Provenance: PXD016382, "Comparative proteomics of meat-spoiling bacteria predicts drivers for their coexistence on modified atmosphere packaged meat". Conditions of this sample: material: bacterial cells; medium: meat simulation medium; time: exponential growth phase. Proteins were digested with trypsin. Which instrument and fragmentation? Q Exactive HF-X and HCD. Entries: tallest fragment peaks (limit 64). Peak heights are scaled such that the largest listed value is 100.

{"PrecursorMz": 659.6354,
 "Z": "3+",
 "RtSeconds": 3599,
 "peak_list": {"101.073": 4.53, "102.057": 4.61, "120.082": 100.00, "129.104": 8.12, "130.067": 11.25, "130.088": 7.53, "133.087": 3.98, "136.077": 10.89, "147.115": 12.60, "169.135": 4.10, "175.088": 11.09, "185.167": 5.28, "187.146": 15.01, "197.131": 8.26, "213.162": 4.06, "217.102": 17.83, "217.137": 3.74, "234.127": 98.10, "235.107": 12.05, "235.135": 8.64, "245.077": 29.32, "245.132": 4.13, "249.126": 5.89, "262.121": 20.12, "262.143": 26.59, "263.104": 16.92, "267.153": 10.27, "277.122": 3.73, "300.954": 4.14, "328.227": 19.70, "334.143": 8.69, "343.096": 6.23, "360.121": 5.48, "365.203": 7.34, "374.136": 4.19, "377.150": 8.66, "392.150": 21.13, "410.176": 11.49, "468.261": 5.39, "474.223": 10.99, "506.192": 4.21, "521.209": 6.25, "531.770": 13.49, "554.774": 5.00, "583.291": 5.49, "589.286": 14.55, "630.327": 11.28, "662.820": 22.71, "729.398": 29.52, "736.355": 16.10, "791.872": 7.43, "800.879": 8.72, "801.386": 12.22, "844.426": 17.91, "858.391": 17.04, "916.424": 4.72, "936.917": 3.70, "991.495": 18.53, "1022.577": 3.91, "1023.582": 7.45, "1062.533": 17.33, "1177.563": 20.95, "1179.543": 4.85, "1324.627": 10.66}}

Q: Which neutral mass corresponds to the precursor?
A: From (m/z − 1.00728) × 3 we get 1975.884 Da.

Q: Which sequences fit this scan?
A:
* NFDEFFDAFDVRPDDK | very strong

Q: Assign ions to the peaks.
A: 102.057 = E immonium | 120.082 = F immonium | 129.104 = y1-H2O | 130.088 = y1-NH3 | 147.115 = y1 | 234.127 = a2 | 249.126 = internal EF-CO | 262.121 = b2 | 262.143 = y2 | 263.104 = internal FD | 277.122 = internal EF | 334.143 = internal FDA | 360.121 = b3-NH3 | 365.203 = y6++ | 374.136 = internal FDE-H2O | 377.150 = b3 | 392.150 = internal FDE | 410.176 = internal FFD | 468.261 = internal DVRP | 474.223 = y4 | 506.192 = b4 | 531.770 = y9++ | 589.286 = y10++ | 630.327 = y5 | 662.820 = y11++ | 729.398 = y6 | 736.355 = y12++ | 791.872 = y13-H2O++ | 800.879 = y13++ | 801.386 = y13++ isotope | 844.426 = y7 | 858.391 = y14++ | 991.495 = y8 | 1062.533 = y9 | 1177.563 = y10 | 1324.627 = y11

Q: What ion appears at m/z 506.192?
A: m/z 506.192: b4, the first 4 residues (NFDE), charge 1+.

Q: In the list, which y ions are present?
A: y1, y2, y4, y5, y6, y7, y8, y9, y10, y11, y12, y13 and y14.